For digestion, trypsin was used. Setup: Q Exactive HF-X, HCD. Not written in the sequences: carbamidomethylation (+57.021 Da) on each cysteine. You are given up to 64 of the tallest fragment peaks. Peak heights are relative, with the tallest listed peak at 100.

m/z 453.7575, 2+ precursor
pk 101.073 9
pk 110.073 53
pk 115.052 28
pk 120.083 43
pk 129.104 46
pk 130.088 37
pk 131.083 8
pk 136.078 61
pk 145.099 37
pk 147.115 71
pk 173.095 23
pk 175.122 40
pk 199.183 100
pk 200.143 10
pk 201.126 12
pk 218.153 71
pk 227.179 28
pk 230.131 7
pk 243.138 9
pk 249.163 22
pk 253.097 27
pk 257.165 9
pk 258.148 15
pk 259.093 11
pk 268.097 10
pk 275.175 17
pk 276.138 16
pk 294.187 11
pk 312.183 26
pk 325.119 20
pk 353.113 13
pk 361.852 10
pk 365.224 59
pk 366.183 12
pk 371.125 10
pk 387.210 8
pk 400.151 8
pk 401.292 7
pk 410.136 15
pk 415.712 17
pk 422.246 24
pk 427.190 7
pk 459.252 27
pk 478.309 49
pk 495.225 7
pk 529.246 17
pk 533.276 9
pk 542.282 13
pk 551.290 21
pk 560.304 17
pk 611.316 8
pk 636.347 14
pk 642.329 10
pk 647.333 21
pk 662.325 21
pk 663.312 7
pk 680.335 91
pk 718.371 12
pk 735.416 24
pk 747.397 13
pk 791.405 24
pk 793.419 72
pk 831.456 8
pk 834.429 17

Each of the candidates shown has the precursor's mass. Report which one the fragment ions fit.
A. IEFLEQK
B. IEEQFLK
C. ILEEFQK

Candidate C, ILEEFQK. b and y ion matches: 4 for A, 3 for B and 7 for C.

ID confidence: 99%
Peak identities: 101.073 imm(Q) | 120.083 imm(F) | 129.104 y1-H2O | 130.088 y1-NH3 | 147.115 y1 | 199.183 a2 | 227.179 b2 | 257.165 y2-H2O | 258.148 y2-NH3 | 275.175 y2 | 422.246 y3 | 533.276 y4-H2O | 551.290 y4 | 662.325 y5-H2O | 663.312 y5-NH3 | 680.335 y5 | 793.419 y6
Looks chimeric with: YLHDLASTFHR (3+, m/z 453.90): 175.122 y1 | 312.183 y2 | 459.252 y3 | 529.246 b4 | 560.304 y4 | 642.329 b5 | 647.333 y5 | 718.371 y6 | 831.456 y7